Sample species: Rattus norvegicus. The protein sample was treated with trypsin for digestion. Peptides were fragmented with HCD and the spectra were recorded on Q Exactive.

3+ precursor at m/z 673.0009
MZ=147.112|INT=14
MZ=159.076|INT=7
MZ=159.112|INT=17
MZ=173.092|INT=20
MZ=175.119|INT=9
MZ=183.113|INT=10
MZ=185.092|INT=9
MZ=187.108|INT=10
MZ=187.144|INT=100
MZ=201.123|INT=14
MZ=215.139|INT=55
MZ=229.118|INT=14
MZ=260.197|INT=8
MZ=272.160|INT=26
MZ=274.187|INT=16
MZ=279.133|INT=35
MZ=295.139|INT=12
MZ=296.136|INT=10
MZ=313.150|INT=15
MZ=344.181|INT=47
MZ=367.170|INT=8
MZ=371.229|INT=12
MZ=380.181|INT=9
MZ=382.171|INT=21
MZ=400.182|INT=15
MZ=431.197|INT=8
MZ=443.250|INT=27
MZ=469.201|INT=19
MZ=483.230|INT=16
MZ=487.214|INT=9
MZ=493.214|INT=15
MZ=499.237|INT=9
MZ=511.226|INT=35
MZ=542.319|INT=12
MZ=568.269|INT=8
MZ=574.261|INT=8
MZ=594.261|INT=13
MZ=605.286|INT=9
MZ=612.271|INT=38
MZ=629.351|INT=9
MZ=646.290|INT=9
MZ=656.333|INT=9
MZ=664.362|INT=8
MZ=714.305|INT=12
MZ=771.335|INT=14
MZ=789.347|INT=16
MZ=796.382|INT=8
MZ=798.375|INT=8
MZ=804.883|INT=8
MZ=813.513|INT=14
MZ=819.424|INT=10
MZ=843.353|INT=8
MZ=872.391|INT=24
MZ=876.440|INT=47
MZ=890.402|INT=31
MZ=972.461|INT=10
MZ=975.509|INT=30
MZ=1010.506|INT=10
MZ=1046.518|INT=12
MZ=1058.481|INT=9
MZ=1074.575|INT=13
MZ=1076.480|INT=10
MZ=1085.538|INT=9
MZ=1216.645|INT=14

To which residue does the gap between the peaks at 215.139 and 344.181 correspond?
The gap comes to 129.042. The residue that fits is glutamate (E), residue mass 129.043.

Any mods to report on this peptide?
The answer is no.

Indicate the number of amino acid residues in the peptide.
A total of 20 residues.

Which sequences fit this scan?
TLEVVSPSQSVTGSAGHTPY
Match confidence: 99%
Next best: nothing close

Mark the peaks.
159.076 internal TG, 159.112 internal VS-CO, 183.113 internal VT-H2O, 185.092 internal SP, 187.108 internal VS, 187.144 a2+, 201.123 internal VT, 215.139 b2+, 229.118 internal EV, 279.133 y2+, 295.139 internal PSQ-H2O, 296.136 internal GHT, 313.150 internal PSQ, 344.181 b3+, 367.170 internal AGHT, 380.181 y3+, 400.182 internal SPSQ, 443.250 b4+, 542.319 b5+, 574.261 y5+, 629.351 b6+, 771.335 y8-H2O+, 789.347 y8+, 872.391 y9-H2O+, 890.402 y9+, 1010.506 b10-H2O+, 1058.481 y11-H2O+